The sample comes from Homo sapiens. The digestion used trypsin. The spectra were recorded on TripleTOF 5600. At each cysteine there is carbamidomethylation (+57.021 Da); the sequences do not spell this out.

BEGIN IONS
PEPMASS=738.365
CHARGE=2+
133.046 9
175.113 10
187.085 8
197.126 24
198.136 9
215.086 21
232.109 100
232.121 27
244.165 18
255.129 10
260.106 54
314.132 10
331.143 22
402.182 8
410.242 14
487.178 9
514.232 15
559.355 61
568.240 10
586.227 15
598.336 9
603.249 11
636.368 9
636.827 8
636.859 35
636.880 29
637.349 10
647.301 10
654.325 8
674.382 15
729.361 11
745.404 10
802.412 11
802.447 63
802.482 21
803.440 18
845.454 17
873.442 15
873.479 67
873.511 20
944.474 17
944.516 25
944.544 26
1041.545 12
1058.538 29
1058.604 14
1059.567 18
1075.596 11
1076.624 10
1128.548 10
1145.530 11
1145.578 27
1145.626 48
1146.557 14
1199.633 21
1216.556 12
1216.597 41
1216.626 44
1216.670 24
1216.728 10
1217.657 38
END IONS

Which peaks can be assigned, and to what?
y5+ at 559.355 | y6+ +D at 674.382 | y8+ +GA at 802.447 | y9+ +A at 873.479 | y10+ +A at 944.516 | y13+ +ASN at 1216.626 | b2+ +CV at 260.106 | b3+ +A at 331.143 | b6+ +SNA at 603.249 | b6-NH3+ at 586.227 | a2+ at 232.109 | parent-H2O++ at 729.361

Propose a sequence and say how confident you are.
1) CVASNAAGADSLAIR, probability 0.99